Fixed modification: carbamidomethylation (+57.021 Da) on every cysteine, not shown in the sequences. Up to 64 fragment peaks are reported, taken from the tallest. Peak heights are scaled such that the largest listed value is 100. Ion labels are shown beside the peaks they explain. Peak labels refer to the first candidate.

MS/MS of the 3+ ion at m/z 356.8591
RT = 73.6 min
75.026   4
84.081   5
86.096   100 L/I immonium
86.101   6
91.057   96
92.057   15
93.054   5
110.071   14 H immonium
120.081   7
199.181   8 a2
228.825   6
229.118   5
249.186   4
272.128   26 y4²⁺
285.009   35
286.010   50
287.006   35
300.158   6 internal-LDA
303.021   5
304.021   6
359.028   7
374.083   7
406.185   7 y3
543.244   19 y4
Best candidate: LLDAIHACR
Chance of being right: 0.90
Could also be: none
PTMs: only the fixed ones
Elemental formula: C45H77N15O13S
Monoisotopic mass: 1067.5546 Da
Explained intensity: 38%
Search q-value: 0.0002
Residues whose order the peaks leave open: L1-I5, A7-R9

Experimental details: The sample was obtained from Caenorhabditis elegans. Sample conditions: material: whole animals, neuronal proteins labelled by TurboID; genotype: pkc-1(nj3) loss of function; pan-neuronal TurboID; time: young adult; extract: streptavidin-enriched proteins, total peptides. The protease used was trypsin. MS2 spectra: HCD, acquired on Q Exactive HF.